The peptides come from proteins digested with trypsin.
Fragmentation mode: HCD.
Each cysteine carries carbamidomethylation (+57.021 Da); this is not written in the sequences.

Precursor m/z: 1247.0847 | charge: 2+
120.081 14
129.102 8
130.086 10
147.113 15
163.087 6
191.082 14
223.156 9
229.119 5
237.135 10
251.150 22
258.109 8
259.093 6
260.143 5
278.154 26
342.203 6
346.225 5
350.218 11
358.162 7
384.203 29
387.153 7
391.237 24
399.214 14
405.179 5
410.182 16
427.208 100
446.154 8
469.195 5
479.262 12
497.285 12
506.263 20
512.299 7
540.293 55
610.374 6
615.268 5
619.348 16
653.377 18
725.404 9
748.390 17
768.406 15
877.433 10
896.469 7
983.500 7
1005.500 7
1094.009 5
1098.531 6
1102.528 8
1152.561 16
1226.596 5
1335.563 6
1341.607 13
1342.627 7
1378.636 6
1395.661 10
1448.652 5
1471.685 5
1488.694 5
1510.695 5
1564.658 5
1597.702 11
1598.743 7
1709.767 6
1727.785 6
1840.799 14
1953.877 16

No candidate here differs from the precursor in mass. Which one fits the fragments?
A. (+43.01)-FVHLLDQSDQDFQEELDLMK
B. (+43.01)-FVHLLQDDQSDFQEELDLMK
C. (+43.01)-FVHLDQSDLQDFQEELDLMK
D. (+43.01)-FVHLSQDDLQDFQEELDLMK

Candidate A, (+43.01)-FVHLLDQSDQDFQEELDLMK.

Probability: 0.99
Fragment assignments: 147.113 is y1; 278.154 is y2; 391.237 is y3; 506.263 is y4; 619.348 is y5; 748.390 is y6; 877.433 is y7; 1005.500 is y8; 1152.561 is y9; 1395.661 is y11; 1510.695 is y12; 1597.702 is y13; 1840.799 is y15; 1953.877 is y16; 1102.528 is y18²⁺; 191.082 is b1; 427.208 is b3; 540.293 is b4; 653.377 is b5; 768.406 is b6; 896.469 is b7; 983.500 is b8; 1098.531 is b9; 1226.596 is b10; 1341.607 is b11; 1488.694 is b12; 129.102 is y1-H2O; 130.086 is y1-NH3; 260.143 is y2-H2O; 1378.636 is y11-NH3; 1094.009 is y18-NH3²⁺; 1598.743 is b13-H2O; 1727.785 is b14-H2O; 163.087 is a1; 399.214 is a3; 512.299 is a4; 223.156 is int. HL-CO; 229.119 is int. LD; 237.135 is int. VH; 251.150 is int. HL; 258.109 is int. QE; 259.093 is int. EE; 342.203 is int. LLD; 350.218 is int. VHL; 358.162 is int. ELD; 387.153 is int. QEE; 405.179 is int. FQE; 446.154 is int. DQSD; 479.262 is int. HLLD; 120.081 is Imm-F